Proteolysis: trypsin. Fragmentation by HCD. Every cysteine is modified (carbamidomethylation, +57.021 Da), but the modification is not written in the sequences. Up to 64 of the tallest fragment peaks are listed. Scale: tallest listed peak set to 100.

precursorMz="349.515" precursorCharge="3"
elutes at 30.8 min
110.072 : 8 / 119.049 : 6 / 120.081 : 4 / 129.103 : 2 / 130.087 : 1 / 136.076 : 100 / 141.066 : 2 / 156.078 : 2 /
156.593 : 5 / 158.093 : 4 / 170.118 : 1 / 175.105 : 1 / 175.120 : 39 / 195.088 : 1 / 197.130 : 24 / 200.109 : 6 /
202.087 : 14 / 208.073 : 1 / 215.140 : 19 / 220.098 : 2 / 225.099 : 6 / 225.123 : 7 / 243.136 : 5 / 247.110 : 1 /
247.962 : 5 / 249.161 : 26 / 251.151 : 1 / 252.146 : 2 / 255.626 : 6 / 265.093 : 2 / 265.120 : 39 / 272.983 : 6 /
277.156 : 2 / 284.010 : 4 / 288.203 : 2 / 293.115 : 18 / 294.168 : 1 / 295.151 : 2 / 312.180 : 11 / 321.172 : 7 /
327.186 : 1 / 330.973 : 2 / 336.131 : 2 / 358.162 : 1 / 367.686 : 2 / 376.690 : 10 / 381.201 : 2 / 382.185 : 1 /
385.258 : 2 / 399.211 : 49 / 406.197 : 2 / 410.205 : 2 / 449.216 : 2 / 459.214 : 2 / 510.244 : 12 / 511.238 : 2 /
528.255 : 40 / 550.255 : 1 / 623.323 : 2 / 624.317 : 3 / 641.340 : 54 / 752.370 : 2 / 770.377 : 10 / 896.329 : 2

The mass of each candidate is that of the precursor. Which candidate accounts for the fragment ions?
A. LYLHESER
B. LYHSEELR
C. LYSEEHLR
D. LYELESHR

Option: D; peptide: LYELESHR.

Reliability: 99%
Marked peaks:
| m/z | ion |
|---|---|
| 110.072 | H immonium |
| 136.076 | Y immonium |
| 156.593 | y2 2+ |
| 158.093 | y1-NH3 |
| 175.120 | y1 |
| 200.109 | y3 2+ |
| 215.140 | int. EL-CO |
| 225.099 | int. SH |
| 225.123 | int. EL-H2O |
| 243.136 | int. EL |
| 249.161 | a2 |
| 255.626 | y4-H2O 2+ |
| 265.120 | int. YE-CO |
| 277.156 | b2 |
| 293.115 | int. YE |
| 294.168 | y2-H2O |
| 295.151 | y2-NH3 |
| 312.180 | y2 |
| 321.172 | y5 2+ |
| 376.690 | y6-H2O 2+ |
| 381.201 | y3-H2O |
| 382.185 | y3-NH3 |
| 399.211 | y3 |
| 406.197 | b3 |
| 510.244 | y4-H2O |
| 528.255 | y4 |
| 623.323 | y5-H2O |
| 624.317 | y5-NH3 |
| 641.340 | y5 |
| 752.370 | y6-H2O |
| 770.377 | y6 |